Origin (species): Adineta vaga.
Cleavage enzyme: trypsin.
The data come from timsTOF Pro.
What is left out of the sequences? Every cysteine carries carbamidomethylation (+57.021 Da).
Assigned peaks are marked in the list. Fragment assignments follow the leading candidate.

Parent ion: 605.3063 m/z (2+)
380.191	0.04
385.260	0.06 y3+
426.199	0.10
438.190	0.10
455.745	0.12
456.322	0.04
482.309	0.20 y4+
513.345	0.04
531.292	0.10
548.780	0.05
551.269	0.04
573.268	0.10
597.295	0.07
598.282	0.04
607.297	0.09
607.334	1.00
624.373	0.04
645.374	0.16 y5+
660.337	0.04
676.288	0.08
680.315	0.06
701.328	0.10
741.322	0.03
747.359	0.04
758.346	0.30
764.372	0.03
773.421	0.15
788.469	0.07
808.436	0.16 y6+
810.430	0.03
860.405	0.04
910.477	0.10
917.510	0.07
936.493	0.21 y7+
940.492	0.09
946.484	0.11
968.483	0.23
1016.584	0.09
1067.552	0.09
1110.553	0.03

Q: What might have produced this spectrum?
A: LCQYYPPLR
Probability correct: 99%
Other candidates: nothing close

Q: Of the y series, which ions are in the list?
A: y3, y4, y5, y6 and y7.

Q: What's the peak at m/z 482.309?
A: The peak at m/z 482.309 is y4+: the last 4 residues (PPLR), charge 1+.

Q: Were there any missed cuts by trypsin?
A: None.

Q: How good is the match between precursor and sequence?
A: m/z (calc) = 605.3079; error = -2.6 ppm.